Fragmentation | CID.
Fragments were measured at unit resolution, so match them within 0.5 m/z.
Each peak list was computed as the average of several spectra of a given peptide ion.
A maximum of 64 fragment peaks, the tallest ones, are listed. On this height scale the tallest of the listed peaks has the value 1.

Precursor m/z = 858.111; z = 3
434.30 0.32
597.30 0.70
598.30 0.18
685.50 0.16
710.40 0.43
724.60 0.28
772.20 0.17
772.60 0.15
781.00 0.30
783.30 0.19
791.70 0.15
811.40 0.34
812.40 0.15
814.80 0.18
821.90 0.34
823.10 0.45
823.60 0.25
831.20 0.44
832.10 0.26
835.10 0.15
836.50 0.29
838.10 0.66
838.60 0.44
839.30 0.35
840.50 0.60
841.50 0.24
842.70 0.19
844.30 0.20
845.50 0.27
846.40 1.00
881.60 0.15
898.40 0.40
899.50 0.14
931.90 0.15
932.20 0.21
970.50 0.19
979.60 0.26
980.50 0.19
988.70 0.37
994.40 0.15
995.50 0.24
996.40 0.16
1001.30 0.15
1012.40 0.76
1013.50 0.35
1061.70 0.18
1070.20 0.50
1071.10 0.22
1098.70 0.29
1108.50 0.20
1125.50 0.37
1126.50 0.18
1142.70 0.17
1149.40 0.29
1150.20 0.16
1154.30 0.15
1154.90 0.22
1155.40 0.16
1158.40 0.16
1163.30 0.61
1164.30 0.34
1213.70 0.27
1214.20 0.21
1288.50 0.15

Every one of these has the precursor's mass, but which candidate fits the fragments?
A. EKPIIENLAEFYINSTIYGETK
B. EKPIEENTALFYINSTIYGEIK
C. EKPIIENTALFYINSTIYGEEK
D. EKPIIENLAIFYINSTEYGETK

The peptide is EKPIIENLAEFYINSTIYGETK (A). Matching b and y ions: 21 for A, 11 for B, 8 for C and 13 for D.

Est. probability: 99%
Ions assigned:
* 1012.40 = y9
* 597.30 = y5
* 838.10 = b14^2
* 1163.30 = b20^2
* 1070.20 = b18^2
* 710.40 = y6 or b6
* 898.40 = y8
* 988.70 = b17^2
* 1125.50 = y10
* 1013.50 = y9+i
* 811.40 = y7
* 434.30 = y4
* 781.00 = b13^2
* 1098.70 = b19^2
* 724.60 = b12^2
* 1213.70 = b21^2
* 979.60 = b17-H2O^2
* 995.50 = y9-NH3
* 1108.50 = y10-NH3
* 1126.50 = y10+i
* 598.30 = y5+i
* 1158.40 = y20^2
* 812.40 = y7+i
* 881.60 = b15^2
* 1154.30 = b20-H2O^2
* 931.90 = y16^2 or b16^2
* 1288.50 = y11
* 899.50 = y8+i